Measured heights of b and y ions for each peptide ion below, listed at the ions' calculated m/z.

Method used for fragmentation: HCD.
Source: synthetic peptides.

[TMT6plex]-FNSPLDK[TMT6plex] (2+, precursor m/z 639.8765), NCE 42
  [376.276,1.000] y1
  [491.282,0.420] b2
  [377.239,0.350] b1
  [701.440,0.270] y4
  [578.314,0.230] b3
  [903.477,0.190] b6
  [788.472,0.130] y5
  [902.514,0.080] y6
  [604.387,0.040] y3
  [351.223,0.010] y4²⁺
  [675.366,0.010] b4

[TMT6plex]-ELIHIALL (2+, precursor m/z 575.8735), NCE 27
  [453.784,1.000] b6²⁺
  [361.724,0.540] b4²⁺
  [510.326,0.390] b7²⁺
  [418.266,0.370] b5²⁺
  [585.381,0.090] b3
  [722.440,0.080] b4
  [245.186,0.040] y2
  [835.524,0.020] b5
  [316.223,0.010] y3
  [429.307,0.010] y4
  [472.297,0.010] b2
  [566.366,0.010] y5

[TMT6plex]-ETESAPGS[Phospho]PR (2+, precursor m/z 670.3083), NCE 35
  [272.172,1.000] y2
  [747.372,0.380] b5
  [175.119,0.210] y1
  [589.303,0.140] b3
  [359.213,0.110] b1
  [676.335,0.100] b4
  [460.260,0.040] b2
  [901.446,0.040] b7

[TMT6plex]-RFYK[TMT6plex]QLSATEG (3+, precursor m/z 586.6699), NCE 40
  [691.421,1.000] b7²⁺
  [591.363,0.589] b5²⁺
  [647.905,0.479] b6²⁺
  [726.940,0.466] b8²⁺
  [527.334,0.301] b4²⁺
  [386.271,0.205] b1
  [205.082,0.164] y2
  [777.464,0.151] b9²⁺
  [193.639,0.137] b1²⁺
  [306.130,0.137] y3
  [696.403,0.137] b3

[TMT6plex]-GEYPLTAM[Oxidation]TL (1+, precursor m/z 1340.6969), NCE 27
  [579.298,1.000] b3
  [961.519,0.820] b7
  [890.482,0.790] b6
  [789.434,0.700] b5
  [762.407,0.590] y7
  [1108.555,0.400] b8
  [416.234,0.300] b2
  [1209.602,0.300] b9
  [676.350,0.160] b4
  [925.470,0.110] y8
  [287.192,0.030] b1
  [552.270,0.030] y5
  [1054.513,0.030] y9

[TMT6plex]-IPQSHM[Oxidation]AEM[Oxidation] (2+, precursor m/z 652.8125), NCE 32
  [470.250,1.000] b6²⁺
  [570.289,0.850] b8²⁺
  [396.732,0.780] b5²⁺
  [505.768,0.630] b7²⁺
  [343.254,0.590] b1
  [792.457,0.540] b5
  [655.398,0.500] b4
  [568.366,0.250] b3
  [962.371,0.210] y8
  [166.053,0.180] y1
  [295.096,0.100] y2
  [513.168,0.100] y4
  [939.492,0.080] b6
  [366.133,0.070] y3
  [650.227,0.050] y5
  [737.259,0.040] y6
  [1010.529,0.040] b7
  [1139.572,0.020] b8
  [440.307,0.010] b2